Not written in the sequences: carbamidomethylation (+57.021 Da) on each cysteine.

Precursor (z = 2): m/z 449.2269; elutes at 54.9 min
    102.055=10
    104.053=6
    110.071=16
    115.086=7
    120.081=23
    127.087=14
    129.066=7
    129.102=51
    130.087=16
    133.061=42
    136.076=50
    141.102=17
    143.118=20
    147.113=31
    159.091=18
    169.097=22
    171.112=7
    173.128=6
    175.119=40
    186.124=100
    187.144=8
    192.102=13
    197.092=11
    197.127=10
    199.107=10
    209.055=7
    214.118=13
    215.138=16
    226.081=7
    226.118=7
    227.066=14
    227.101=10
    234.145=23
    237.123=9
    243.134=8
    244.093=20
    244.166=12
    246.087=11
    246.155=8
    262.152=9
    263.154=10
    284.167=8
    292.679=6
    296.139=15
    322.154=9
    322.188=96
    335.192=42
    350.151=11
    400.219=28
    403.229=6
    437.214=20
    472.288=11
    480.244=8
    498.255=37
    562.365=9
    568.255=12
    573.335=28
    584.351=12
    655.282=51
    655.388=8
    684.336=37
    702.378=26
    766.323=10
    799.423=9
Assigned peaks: 147.113 -> y1 +K, 234.145 -> y2 +S, 335.192 -> y3 +T, 498.255 -> y4 +Y, 684.336 -> y5 +W, 214.118 -> b2 +NV, 129.102 -> y1-18, 130.087 -> y1-17, 480.244 -> y4-18, 197.092 -> b2-17, 186.124 -> a2, 136.076 -> imm(Y), 159.091 -> imm(W)
Sequence: NVWYTSK
Probability correct: 0.99
Chemical formula: C42H60N10O12
Theoretical neutral mass: 896.4392 Da
Precursor error: +0.0 ppm
Matched intensity: 35%
Bond coverage: 5 of 6
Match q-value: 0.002
Cleavage: one end was not made by the enzyme

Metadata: The biological material was derived from Dreissena rostriformis bugensis. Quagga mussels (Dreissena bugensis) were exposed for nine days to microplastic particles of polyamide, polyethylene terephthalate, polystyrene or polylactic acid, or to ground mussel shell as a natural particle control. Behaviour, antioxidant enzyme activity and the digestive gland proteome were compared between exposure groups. Sample details: material: digestive gland. The protein sample was treated with trypsin for digestion. Which instrument? Q Exactive HF-X.